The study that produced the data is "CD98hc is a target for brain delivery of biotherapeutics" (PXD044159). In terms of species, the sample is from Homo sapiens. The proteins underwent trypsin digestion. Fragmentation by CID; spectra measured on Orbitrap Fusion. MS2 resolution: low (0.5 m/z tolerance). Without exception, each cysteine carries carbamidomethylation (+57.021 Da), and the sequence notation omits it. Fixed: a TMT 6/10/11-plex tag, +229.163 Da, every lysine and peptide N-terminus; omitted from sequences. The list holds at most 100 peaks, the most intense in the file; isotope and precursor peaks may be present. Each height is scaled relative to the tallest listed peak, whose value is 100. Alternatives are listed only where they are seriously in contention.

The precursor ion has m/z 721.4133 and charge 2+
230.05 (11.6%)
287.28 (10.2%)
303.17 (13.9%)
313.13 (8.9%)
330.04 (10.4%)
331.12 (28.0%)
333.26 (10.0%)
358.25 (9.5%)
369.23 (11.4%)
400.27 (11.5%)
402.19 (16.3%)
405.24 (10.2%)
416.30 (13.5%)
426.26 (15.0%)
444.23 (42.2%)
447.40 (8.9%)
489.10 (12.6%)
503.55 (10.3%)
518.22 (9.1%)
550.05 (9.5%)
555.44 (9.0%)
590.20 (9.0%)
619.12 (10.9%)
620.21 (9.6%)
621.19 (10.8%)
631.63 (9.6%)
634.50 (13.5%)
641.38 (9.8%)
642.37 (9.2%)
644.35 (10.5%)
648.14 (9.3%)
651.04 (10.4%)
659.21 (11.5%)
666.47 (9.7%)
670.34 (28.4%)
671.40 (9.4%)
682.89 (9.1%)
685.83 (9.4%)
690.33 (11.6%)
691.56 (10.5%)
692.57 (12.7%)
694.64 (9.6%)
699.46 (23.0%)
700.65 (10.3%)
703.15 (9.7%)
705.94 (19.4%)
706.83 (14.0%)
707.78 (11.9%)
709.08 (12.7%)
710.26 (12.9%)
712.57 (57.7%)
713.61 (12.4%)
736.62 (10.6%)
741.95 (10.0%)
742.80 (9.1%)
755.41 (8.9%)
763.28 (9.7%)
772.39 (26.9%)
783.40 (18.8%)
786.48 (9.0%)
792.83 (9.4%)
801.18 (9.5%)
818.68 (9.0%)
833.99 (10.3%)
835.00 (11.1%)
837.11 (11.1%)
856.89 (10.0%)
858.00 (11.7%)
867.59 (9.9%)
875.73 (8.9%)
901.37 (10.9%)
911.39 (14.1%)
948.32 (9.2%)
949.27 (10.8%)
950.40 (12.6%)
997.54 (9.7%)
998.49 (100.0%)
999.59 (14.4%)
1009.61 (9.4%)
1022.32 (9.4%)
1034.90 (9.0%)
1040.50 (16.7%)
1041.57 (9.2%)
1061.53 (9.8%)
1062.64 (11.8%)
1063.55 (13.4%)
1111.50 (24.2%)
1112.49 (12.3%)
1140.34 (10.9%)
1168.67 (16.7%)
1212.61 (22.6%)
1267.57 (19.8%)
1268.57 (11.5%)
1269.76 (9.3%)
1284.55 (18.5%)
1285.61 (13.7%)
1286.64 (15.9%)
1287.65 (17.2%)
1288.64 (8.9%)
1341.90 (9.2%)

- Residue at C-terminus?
  R, arginine.

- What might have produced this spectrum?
  TLPELQEQVR
Match probability: 99%
Other contenders: nothing close

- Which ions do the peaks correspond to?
  y8 998.49
prec-H2O++ 712.57
b2 444.23
b4 670.34
b1 331.12
y6 772.39
y9 1111.50
b9 1267.57
b5 783.40
b7 1040.50
y3 402.19
b2-H2O 426.26
y8 iso1 999.59
b6 911.39
a1 303.17
a2 416.30
y9 iso1 1112.49
b9 iso1 1268.57
y5 659.21
y7 901.37
b4 iso1 671.40
b7 iso1 1041.57

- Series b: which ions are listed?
  b1, b2, b4, b5, b6, b7 and b9.